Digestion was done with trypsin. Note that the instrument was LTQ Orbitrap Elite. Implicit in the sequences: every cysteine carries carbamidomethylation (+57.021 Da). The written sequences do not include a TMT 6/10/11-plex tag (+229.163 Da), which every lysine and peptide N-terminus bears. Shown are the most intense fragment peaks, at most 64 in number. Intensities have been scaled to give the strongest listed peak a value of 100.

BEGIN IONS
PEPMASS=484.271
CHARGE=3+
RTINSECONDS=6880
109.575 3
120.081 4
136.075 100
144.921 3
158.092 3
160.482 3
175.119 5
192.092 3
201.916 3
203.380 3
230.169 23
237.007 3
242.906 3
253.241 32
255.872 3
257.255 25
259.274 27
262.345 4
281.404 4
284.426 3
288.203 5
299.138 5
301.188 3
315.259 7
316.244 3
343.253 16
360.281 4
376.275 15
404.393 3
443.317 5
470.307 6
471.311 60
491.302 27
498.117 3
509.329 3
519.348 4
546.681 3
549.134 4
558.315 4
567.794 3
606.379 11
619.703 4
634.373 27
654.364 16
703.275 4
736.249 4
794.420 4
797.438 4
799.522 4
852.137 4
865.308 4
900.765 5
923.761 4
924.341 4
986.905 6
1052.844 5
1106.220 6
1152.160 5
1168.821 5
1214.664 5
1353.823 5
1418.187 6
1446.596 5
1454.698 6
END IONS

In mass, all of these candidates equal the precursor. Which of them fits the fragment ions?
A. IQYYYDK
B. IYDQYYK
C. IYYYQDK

The answer is A, IQYYYDK. How many b and y ions match? 7 for A, 2 for B and 3 for C.

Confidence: high
Labelled peaks:
* 136.075 = Imm-Y
* 471.311 = b2
* 634.373 = b3
* 491.302 = y2
* 230.169 = cleaved tag
* 654.364 = y3
* 343.253 = b1
* 376.275 = y1
* 606.379 = a3
* 315.259 = a1
* 443.317 = a2
* 797.438 = b4